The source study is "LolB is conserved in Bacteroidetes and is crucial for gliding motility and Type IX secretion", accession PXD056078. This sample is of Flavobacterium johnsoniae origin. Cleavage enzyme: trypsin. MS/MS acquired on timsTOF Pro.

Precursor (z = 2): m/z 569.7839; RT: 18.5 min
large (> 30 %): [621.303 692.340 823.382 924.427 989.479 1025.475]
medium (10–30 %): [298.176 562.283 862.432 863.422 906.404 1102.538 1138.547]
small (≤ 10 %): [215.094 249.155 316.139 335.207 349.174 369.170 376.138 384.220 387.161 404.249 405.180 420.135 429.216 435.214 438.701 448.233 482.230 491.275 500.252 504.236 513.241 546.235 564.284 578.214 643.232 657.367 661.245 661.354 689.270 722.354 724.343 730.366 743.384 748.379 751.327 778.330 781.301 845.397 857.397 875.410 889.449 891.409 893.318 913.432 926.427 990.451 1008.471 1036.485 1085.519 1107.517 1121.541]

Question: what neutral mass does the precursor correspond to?
Result 1137.553 Da; calc: (m/z − 1.00728) × 2.

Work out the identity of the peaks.
404.25 is y4, 564.28 is y5, 621.30 is y6, 692.34 is y7, 823.38 is y8, 924.43 is y9, 1025.48 is y10, 513.24 is y10^2+, 504.24 is y10-H2O^2+, 298.18 is b3-H2O, 429.22 is b4-H2O, 500.25 is b5-H2O, 405.18 is int(TTMA), 420.14 is int(MAGC[Carbamidomethyl])

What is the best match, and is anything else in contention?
{"ITTMAGC[Carbamidomethyl]SAVK": "99%"}